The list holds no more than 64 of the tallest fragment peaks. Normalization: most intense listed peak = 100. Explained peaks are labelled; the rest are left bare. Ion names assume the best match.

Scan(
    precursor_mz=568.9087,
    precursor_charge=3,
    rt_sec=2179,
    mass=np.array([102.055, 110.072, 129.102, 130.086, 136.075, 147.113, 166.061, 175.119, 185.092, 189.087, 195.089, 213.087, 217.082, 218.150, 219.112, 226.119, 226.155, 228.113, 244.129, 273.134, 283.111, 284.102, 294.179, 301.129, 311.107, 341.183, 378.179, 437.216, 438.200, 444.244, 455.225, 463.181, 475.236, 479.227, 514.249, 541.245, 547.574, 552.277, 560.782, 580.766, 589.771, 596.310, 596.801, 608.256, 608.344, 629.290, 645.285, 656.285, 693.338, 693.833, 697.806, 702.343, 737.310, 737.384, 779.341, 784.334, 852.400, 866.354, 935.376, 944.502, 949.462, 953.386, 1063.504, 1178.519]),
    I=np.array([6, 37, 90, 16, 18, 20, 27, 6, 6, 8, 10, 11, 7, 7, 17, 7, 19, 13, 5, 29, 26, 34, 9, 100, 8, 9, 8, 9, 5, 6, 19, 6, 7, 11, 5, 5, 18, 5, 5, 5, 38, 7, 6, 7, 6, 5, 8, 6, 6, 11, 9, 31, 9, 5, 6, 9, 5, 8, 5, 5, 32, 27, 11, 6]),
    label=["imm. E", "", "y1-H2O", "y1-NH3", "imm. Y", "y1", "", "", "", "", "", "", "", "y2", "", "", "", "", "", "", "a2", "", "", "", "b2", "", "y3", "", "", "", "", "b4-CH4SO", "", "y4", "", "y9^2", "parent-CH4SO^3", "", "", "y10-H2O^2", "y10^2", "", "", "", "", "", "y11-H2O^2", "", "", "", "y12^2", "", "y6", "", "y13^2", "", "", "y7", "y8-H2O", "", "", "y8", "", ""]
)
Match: M(+15.99)YSEPKSEEETC(+57.02)AK
Conf.: confident
Calculated monoisotopic mass: 1703.7019 Da
Precursor error: +1.4 ppm
Backbone bonds with an ion: 11 of 13
Protein's organism: Homo sapiens

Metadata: The analysed material came from Homo sapiens. Recorded for this sample: material: ejaculated spermatozoa. Proteolysis: trypsin. Precursors were fragmented using HCD.